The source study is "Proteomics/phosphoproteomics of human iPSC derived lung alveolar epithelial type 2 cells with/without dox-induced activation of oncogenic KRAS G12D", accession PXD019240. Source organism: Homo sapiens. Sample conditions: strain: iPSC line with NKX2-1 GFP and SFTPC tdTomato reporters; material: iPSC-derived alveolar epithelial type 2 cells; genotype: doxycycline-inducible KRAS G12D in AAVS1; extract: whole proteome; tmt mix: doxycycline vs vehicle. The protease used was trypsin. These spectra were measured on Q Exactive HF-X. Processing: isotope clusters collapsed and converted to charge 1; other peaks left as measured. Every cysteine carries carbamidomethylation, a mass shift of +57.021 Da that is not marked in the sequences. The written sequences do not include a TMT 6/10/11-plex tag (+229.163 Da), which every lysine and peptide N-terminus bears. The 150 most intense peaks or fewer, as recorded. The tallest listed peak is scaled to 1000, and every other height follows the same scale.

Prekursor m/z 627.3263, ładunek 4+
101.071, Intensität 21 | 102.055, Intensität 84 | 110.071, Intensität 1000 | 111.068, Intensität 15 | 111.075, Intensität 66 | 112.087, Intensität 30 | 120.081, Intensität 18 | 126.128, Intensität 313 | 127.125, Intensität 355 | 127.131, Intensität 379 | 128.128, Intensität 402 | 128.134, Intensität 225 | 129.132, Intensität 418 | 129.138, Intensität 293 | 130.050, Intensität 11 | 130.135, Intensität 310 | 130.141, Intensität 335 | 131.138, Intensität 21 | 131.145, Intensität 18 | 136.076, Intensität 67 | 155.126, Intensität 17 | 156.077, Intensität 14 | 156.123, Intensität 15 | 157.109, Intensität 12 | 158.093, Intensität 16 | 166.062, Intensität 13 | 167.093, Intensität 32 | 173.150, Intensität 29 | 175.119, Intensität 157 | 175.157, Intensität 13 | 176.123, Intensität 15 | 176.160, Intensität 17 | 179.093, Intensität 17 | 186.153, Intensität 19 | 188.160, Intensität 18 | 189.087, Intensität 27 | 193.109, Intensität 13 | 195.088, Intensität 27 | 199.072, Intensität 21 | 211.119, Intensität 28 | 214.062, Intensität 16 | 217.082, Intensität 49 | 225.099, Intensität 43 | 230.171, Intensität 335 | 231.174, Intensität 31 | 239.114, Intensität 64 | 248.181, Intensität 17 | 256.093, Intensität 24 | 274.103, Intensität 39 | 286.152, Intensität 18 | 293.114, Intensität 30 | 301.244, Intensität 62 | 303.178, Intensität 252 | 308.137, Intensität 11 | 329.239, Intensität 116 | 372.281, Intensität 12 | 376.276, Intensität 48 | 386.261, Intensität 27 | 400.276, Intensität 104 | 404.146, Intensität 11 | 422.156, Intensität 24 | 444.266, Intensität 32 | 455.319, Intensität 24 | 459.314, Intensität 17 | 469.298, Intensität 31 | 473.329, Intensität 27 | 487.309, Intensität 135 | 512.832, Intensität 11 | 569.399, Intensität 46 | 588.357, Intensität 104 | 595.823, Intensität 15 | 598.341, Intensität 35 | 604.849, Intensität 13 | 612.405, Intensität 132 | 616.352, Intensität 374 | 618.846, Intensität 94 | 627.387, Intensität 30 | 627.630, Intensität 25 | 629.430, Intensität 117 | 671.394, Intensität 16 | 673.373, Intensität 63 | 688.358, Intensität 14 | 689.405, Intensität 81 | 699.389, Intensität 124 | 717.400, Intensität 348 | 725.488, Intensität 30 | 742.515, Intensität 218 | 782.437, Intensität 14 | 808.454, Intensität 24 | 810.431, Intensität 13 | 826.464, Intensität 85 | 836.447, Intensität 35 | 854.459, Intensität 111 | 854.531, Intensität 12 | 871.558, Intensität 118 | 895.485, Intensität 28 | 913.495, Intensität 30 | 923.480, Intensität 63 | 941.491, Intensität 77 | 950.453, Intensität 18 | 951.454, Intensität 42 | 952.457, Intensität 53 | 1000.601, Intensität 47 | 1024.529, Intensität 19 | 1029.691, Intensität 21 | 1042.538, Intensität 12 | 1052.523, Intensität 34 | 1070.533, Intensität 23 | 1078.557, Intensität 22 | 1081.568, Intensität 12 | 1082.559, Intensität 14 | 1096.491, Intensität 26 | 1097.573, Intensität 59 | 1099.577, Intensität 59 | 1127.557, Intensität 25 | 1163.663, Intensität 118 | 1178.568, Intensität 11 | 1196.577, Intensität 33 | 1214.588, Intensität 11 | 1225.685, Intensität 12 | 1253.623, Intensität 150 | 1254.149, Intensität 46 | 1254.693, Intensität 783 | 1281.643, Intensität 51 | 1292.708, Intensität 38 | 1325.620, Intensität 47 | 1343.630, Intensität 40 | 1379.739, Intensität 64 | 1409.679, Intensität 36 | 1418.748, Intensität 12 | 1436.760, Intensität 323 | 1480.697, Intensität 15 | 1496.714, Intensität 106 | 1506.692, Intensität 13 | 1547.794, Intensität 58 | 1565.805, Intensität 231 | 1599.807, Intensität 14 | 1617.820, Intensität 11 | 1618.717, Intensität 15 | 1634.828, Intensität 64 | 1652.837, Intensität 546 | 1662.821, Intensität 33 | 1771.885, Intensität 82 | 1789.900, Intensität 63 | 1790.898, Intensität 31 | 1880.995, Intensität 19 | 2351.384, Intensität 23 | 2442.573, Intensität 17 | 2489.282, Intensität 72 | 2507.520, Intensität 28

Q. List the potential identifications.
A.
- VASETHSEGSEYEELPKR, 0.99

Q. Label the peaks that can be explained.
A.
102.06	E immonium
110.07	H immonium
111.08	H immonium isotope
112.09	R-NH3 immonium
126.13	reporter ion
127.13	reporter ion
127.13	reporter ion
128.13	reporter ion
128.13	reporter ion
129.13	reporter ion
129.14	reporter ion
130.14	reporter ion
130.14	reporter ion
131.14	reporter ion
131.15	reporter ion
136.08	Y immonium
157.11	y1-H2O+
158.09	y1-NH3+
175.12	y1+
176.12	y1+ isotope
189.09	internal SE-CO
199.07	internal SE-H2O
211.12	internal TH-CO
217.08	internal SE
225.10	internal HS
230.17	intact tag
231.17	intact tag isotope
239.11	internal TH
256.09	internal SEG-H2O
274.10	internal SEG
293.11	internal EY
301.24	a1+
329.24	b1+
372.28	a2+
400.28	b2+
404.15	internal EYE-H2O
422.16	internal EYE
455.32	internal PK
459.31	a3+
469.30	b3-H2O+
487.31	b3+
588.36	a4+
598.34	b4-H2O+
612.41	y3-NH3+
616.35	b4+
629.43	y3+
689.41	a5+
699.39	b5-H2O+
717.40	b5+
725.49	y4-NH3+
742.52	y4+
826.46	a6+
836.45	b6-H2O+
854.46	b6+
854.53	y5-NH3+
871.56	y5+
913.50	a7+
923.48	b7-H2O+
941.49	b7+
1000.60	y6+
1042.54	a8+
1052.52	b8-H2O+
1070.53	b8+
1127.56	b9+
1163.66	y7+
1196.58	b10-H2O+
1214.59	b10+
1292.71	y8+
1325.62	b11-H2O+
1343.63	b11+
1379.74	y9+
1418.75	y10-H2O+
1436.76	y10+
1506.69	b12+
1547.79	y11-H2O+
1565.81	y11+
1634.83	y12-H2O+
1652.84	y12+
1771.89	y13-H2O+
1789.90	y13+
1790.90	y13+ isotope